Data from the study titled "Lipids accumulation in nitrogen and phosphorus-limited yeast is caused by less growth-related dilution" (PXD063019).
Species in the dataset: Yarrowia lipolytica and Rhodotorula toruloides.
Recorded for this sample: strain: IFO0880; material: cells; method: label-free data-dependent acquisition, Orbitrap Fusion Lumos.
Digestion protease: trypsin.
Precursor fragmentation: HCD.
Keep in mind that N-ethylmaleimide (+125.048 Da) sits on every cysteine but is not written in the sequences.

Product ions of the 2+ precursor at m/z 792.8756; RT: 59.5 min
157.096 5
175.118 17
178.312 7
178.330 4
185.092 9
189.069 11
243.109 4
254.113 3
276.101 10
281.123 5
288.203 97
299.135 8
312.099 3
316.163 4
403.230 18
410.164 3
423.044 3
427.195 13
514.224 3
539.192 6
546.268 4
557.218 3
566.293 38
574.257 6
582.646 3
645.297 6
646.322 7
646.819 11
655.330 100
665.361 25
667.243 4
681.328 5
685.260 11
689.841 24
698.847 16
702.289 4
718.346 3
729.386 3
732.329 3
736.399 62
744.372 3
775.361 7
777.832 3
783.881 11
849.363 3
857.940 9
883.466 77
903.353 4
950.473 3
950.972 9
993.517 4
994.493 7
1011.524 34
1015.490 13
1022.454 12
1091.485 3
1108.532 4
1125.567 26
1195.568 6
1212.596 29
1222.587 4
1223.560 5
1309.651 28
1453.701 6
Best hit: MGSPSNQFAVYDIR 99%
Modifications: none
Calculated mass: 1583.7402 Da
Precursor mass error: -2.3 ppm
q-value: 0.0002
Fragment matches:
157.096 5 SP-CO internal
175.118 17 y1
178.312 7 ?
178.330 4 ?
185.092 9 SP internal
189.069 11 b2
243.109 4 NQ internal
254.113 3 ?
276.101 10 b3
281.123 5 PSN-H2O internal
288.203 97 y2
299.135 8 PSN internal
312.099 3 ?
316.163 4 ?
403.230 18 y3
410.164 3 ?
423.044 3 ?
427.195 13 PSNQ internal
514.224 3 ?
539.192 6 ?
546.268 4 ?
557.218 3 ?
566.293 38 y4
574.257 6 PSNQF internal
582.646 3 ?
645.297 6 PSNQFA internal
646.322 7 y11-H2O++
646.819 11 y11-NH3++
655.330 100 y11++
665.361 25 y5
667.243 4 ?
681.328 5 ?
685.260 11 b7-NH3
689.841 24 y12-H2O++
698.847 16 y12++
702.289 4 b7
718.346 3 y13-H2O++
729.386 3 ?
732.329 3 ?
736.399 62 y6
744.372 3 ?
775.361 7 ?
777.832 3 ?
783.881 11 ?
849.363 3 ?
857.940 9 ?
883.466 77 y7
903.353 4 ?
950.473 3 ?
950.972 9 ?
993.517 4 y8-H2O
994.493 7 y8-NH3
1011.524 34 y8
1015.490 13 ?
1022.454 12 ?
1091.485 3 ?
1108.532 4 y9-NH3
1125.567 26 y9
1195.568 6 y10-NH3
1212.596 29 y10
1222.587 4 ?
1223.560 5 ?
1309.651 28 y11
1453.701 6 y13